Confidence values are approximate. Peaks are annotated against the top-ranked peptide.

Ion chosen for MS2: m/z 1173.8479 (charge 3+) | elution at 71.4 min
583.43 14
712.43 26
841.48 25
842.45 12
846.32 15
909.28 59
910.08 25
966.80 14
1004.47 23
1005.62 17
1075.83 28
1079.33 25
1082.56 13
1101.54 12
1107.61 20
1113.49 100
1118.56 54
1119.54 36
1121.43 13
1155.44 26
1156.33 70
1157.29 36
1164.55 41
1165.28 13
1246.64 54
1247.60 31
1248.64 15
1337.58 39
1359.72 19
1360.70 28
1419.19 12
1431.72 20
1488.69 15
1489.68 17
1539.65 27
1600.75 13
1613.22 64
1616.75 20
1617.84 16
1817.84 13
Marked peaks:
1121.43 → y19^2+
1337.58 → y23^2+
1419.19 → y24^2+ +Y
846.32 → b8
1246.64 → b23^2+
1431.72 → b26^2+ +QIE
1539.65 → b28^2+ +SE
1613.22 → b29^2+ +F
1616.75 → b15-H2O
1617.84 → b15-H2O M+1
Rank 1: GNPNGDQYPTAYELNNAGNDDDRQIESEFIY, 0.60 or something unlisted, 0.40
Precursor neutral mass: 3518.522 Da

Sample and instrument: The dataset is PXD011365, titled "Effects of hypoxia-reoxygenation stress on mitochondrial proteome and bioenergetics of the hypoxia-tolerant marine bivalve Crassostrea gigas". The sample comes from Magallana gigas. Recorded for this sample: material: gill mitochondria. enzyme=trypsin. The fragmentation method was CID. Fragments were measured at unit resolution, so match them within 0.5 m/z.